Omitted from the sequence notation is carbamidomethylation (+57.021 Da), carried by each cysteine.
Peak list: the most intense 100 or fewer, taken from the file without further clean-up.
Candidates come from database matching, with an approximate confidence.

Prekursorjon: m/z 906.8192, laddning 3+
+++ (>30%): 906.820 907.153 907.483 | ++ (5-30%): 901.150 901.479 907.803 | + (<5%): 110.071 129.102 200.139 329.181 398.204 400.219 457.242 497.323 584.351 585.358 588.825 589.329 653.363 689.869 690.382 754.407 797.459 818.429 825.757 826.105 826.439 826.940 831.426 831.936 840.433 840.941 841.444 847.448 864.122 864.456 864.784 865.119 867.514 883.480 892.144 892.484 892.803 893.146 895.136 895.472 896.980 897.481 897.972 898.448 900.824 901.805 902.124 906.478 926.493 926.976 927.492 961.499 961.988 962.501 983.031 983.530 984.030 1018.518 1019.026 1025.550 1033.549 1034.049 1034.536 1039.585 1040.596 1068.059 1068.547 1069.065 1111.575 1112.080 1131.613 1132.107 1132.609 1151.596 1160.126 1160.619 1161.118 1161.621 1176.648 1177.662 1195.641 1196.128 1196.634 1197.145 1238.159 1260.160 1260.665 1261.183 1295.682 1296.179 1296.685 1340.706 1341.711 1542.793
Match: KAEAGPVTLGTTVDTTHLENVSPRPK
Chance of being right: 0.99
Precursor error: +0.4 ppm | Cleavages seen: 17 of 25
Annotation: 110.071 is imm(H) | 129.102 is y1-H2O | 200.139 is b2 | 329.181 is b3 | 398.204 is int. NVSP | 400.219 is b4 | 457.242 is b5 | 497.323 is y4 | 584.351 is y5 | 585.358 is y5 M+1 | 588.825 is y10^2 | 589.329 is y10^2 M+1 | 653.363 is b7 | 689.869 is y12^2 | 754.407 is b8 | 797.459 is y7 | 831.426 is b17-H2O^2 | 831.936 is b17-H2O^2 M+1 | 840.433 is b17^2 | 840.941 is b17^2 M+1 | 841.444 is b17^2 M+2 | 847.448 is y15^2 | 864.122 is y25^3 | 864.456 is y25^3 M+1 | 864.784 is y25^3 M+2 | 865.119 is y25^3 M+3 | 896.980 is b18^2 | 897.481 is b18^2 M+1 | 900.824 is parent-H2O^3 | 901.150 is parent-NH3^3 | 901.479 is parent-NH3^3 M+1 | 906.820 is parent^3 | 907.153 is parent^3 M+1 | 907.483 is parent^3 M+2 | 926.493 is y8 | 927.492 is y8 M+1 | 961.499 is b19^2 | 983.031 is y18^2 | 983.530 is y18^2 M+1 | 984.030 is y18^2 M+2 | 1018.518 is b20^2 | 1019.026 is b20^2 M+1 | 1025.550 is b11 | 1033.549 is y19^2 | 1034.049 is y19^2 M+1 | 1039.585 is y9 | 1040.596 is y9 M+1 | 1068.059 is b21^2 | 1111.575 is b22^2 | 1112.080 is b22^2 M+1 | 1131.613 is y21^2 | 1132.107 is y21^2 M+1 | 1132.609 is y21^2 M+2 | 1151.596 is b23-NH3^2 | 1160.126 is y22^2 | 1160.619 is y22^2 M+1 | 1161.118 is y22^2 M+2 | 1161.621 is y22^2 M+3 | 1176.648 is y10 | 1195.641 is y23^2 | 1238.159 is b24^2 | 1260.160 is y24^2 | 1260.665 is y24^2 M+1 | 1295.682 is y25^2 | 1296.179 is y25^2 M+1 | 1296.685 is y25^2 M+2 | 1340.706 is b14 | 1341.711 is b14 M+1 | 1542.793 is b16

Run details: The experiment used HCD for fragmentation. Sample: chemically synthesised peptides.